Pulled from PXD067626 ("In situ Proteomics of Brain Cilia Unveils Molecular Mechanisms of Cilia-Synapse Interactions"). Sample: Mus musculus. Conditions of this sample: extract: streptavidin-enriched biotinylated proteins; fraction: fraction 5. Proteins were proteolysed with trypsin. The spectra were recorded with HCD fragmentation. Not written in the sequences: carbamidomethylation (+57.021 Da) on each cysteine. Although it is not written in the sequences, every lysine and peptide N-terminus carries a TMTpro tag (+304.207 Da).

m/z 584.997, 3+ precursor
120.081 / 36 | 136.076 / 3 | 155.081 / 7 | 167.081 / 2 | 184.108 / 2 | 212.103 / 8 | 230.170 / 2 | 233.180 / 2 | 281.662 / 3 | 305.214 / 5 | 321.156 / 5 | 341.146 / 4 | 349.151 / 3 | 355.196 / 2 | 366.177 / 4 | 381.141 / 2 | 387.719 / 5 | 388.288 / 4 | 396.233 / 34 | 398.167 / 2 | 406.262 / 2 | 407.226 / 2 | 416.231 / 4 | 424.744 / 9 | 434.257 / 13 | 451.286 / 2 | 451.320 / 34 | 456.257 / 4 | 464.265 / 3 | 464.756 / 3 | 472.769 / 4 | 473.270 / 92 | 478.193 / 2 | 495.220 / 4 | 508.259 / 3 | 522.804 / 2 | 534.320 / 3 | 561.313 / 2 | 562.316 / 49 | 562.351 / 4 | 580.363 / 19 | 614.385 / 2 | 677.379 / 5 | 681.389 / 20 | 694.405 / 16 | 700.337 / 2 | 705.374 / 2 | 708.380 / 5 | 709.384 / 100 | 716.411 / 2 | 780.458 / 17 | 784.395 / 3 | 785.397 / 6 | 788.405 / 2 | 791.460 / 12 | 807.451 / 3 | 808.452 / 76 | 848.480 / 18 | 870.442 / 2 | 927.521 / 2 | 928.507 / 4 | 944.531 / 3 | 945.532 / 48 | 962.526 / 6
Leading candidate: EQFVPGPNEK [firm, 99%]
Modified residues: only the fixed ones
Elemental formula: C67[13C]14H127N15[15N]4O23
Share of listed intensity explained: 90%
Bond coverage: 9 of 9
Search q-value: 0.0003
Protein match: Protein O-GlcNAcase (Oga, Q9EQQ9)
Residues: 536-545
Organism: Mus musculus
Fragment ions: b_3 709.38 | y_6++ 473.27 | b_4 808.45 | b_2 562.32 | y_6 945.53 | immonium F 120.08 | y_4++ 396.23 | y_1 451.32 | a_3 681.39 | y_2 580.36 | y_5 848.48 | a_4 780.46 | y_3 694.41 | b_1 434.26 | y_4 791.46 | y_5++ 424.74 | internal-PN 212.10 | internal-PG 155.08 | b_6 962.53 | y_4-NH3++ 387.72 | y_3-NH3 677.38 | whole tag 305.21 | y_2-H2O 562.35 | internal-PGPNE 495.22 | internal-PGPN 366.18 | y_5-NH3++ 416.23 | internal-PNE 341.15 | y_6-NH3 928.51 | y_6-NH3++ 464.76 | y_6-H2O++ 464.27 | a_2 534.32 | internal-PN-CO 184.11 | internal-GPNE 398.17 | y_6-H2O 927.52 | a_1 406.26 | y_7++ 522.80